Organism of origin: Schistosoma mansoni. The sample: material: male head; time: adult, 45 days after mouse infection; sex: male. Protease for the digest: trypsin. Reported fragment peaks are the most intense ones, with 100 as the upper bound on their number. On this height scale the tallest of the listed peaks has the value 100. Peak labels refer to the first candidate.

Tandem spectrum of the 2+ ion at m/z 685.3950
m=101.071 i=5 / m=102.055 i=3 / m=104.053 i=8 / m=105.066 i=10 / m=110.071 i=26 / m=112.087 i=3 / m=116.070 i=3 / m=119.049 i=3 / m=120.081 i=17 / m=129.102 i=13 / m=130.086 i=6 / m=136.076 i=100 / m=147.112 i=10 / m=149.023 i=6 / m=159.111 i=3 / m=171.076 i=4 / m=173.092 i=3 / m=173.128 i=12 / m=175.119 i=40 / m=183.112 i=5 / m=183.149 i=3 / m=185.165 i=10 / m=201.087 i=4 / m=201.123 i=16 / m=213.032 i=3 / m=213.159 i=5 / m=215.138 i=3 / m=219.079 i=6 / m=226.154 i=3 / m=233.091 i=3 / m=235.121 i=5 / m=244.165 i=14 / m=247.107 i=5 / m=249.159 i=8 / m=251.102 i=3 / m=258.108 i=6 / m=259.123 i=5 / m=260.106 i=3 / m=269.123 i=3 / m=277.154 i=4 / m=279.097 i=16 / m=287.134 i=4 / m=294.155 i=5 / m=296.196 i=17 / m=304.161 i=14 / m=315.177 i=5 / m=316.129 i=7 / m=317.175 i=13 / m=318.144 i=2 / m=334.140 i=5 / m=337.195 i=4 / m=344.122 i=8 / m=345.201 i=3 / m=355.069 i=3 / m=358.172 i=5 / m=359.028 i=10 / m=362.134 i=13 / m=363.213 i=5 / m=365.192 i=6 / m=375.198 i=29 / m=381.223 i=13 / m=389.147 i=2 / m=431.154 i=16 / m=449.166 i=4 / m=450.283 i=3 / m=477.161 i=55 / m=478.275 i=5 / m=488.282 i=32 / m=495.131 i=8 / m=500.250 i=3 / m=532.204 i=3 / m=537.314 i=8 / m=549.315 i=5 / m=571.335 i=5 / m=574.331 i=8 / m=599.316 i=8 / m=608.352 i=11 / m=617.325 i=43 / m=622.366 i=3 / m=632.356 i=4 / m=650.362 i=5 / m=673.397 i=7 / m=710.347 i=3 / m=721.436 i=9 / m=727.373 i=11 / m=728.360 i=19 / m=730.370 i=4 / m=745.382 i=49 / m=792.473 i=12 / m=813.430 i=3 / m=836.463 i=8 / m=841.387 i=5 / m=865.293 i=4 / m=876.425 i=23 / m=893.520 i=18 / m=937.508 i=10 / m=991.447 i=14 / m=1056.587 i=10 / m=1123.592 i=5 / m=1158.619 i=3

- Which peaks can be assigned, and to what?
  147.112	y1 +K
244.165	y2 +P
381.223	y3 +H
537.314	y5 +GV
608.352	y6 +A
721.436	y7 +L
792.473	y8 +A
893.520	y9 +T
1056.587	y10 +Y
201.123	b2 +LS
129.102	y1-H2O
130.086	y1-NH3
226.154	y2-H2O
363.213	y3-H2O
183.112	b2-H2O
296.196	b3-H2O
173.128	a2
294.155	int GVH
365.192	int AGVH
110.071	immonium H
136.076	immonium Y

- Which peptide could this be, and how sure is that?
  LSLYTALAGVHPK
Est. probability: 0.99
Could also be: none found